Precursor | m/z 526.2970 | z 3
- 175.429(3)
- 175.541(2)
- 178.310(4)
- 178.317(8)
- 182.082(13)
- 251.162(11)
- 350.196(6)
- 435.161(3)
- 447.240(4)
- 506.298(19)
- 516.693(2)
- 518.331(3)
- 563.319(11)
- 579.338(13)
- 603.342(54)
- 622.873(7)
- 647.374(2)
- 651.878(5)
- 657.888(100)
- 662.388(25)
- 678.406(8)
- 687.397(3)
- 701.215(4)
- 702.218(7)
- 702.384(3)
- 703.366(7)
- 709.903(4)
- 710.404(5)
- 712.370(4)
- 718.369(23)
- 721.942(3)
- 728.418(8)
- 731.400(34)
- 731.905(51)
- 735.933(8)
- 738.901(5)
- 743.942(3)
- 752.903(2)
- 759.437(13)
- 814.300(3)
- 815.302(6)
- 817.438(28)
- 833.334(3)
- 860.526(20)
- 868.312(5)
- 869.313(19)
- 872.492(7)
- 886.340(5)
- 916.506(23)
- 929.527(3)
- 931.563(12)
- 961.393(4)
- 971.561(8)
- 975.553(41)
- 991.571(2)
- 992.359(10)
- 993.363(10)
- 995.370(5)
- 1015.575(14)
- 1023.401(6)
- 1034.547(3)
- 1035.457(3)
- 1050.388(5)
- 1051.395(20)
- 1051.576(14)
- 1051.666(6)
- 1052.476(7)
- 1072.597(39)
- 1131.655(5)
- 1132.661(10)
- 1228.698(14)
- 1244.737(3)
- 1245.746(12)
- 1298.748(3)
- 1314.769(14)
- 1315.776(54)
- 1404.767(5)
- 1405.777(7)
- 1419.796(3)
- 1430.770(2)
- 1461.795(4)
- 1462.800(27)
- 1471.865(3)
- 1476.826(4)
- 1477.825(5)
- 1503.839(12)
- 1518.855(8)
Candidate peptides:
1. VGC(+57.02)LRDVVVGRHPL [0.99]
Modifications: carbamidomethylation on C3
Molecular formula: C68H117N23O18S
Calculated mass: 1575.8668 Da
Mass error: +1.5 ppm
Share of listed intensity explained: 51%
Backbone bonds with an ion: 12 of 13
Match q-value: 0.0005
Matched peaks: y(5) at 579.34 | y(6) at 678.41 | y(9) at 991.57 | z(3) at 350.20 | z(4) at 506.30 | z(5) at 563.32 | z(6) at 662.39 | z(8) at 860.53 | z(9) at 975.55 | z(10) at 1131.66 | z(11) at 1244.74 | z(11)^2 at 622.87 | z(12) at 1404.77 | z(13) at 1461.80 | z(13)^2 at 731.40 | c(4) at 447.24 | c(5) at 603.34 | c(6) at 718.37 | c(7) at 817.44 | c(8) at 916.51 | c(9) at 1015.58 | c(10) at 1072.60 | c(11) at 1228.70 | c(13) at 1462.80 | c(13)^2 at 731.91 | y(12)-NH3^2 at 702.38 | z(10)+H at 1132.66 | z(11)+H at 1245.75 | z(12)+H at 1405.78

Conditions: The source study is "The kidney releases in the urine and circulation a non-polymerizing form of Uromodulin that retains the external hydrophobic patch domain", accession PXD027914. Material from Homo sapiens was analysed. The sample: method: Orbitrap Fusion Lumos, chymotrypsin digest, EThcD. Digestion enzyme: chymotrypsin. Fragmentation method: EThcD.